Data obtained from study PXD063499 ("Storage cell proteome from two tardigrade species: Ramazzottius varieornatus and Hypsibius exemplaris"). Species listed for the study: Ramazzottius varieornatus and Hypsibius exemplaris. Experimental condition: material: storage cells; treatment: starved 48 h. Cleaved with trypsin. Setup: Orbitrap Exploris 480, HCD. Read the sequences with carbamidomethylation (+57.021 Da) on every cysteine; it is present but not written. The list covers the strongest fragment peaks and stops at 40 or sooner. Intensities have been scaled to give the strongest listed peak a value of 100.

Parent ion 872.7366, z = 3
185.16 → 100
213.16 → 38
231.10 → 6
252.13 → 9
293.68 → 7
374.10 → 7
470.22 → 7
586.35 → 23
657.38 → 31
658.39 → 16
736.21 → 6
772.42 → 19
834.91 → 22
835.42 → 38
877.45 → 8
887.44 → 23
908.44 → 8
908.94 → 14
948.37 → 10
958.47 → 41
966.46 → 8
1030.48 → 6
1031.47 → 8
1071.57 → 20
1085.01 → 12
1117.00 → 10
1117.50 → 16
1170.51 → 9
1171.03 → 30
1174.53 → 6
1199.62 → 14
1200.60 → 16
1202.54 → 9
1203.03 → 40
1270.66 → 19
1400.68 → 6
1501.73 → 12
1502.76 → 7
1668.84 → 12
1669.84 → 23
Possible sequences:
1) LVGDGDEDM[Oxidation]PATEAQLADDAPWKR (high)
PTMs: oxidation on M9 | Precursor error: +2.7 ppm | Intensity explained: 67% | Bonds covered: 12 of 23 | Source protein: Calponin-homology (CH) domain-containing protein (RvY_05566-1, A0A1D1UVH0) | Protein positions: 59-82 | Taxon: Ramazzottius varieornatus | Precursor neutral mass: 2615.188 Da
Peak assignments:
a2 185.16
b2 213.16
int. TE 231.10
y4++ 293.68
y4 586.35
y5 657.38
y6 772.42
y15++ 834.91
y15++ 13C 835.42
y7 887.44
y16++ 908.44
y16++ 13C 908.94
b9 948.37
y8 958.47
y18++ 1030.48
y9 1071.57
y10 1199.62
y22++ 1202.54
y11 1270.66
y15 1668.84
y15 13C 1669.84